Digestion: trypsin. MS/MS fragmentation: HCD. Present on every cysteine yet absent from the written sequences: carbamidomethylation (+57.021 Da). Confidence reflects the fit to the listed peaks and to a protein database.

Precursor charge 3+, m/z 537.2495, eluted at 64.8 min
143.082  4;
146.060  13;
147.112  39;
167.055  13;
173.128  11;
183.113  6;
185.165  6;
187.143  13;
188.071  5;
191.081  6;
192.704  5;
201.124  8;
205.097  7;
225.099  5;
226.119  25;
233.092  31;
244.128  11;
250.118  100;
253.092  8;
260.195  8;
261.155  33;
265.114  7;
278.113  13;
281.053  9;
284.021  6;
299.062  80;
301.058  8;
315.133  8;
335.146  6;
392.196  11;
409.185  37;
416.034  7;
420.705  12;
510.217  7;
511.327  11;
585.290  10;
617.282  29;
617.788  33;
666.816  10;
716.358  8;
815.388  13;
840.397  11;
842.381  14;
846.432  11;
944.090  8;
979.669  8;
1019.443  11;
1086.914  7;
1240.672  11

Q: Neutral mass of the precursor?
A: Computed: 1608.727 Da. Method: (m/z − 1.00728) × 3.

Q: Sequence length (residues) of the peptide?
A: Residues: 13.

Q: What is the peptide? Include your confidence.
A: NYVTLDHM(ox)EVMNK
Probability: 0.95

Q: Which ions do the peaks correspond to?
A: 147.112 -> y1 | 244.128 -> y2-NH3 | 250.118 -> a2 | 261.155 -> y2 | 278.113 -> b2 | 392.196 -> y3 | 510.217 -> y8++ | 617.282 -> y10++ | 617.788 -> y10++ 13C | 666.816 -> y11++ | 840.397 -> y7-CH4SO

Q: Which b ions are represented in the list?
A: b2.

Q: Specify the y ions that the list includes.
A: y1, y2, y3, y8, y10 and y11.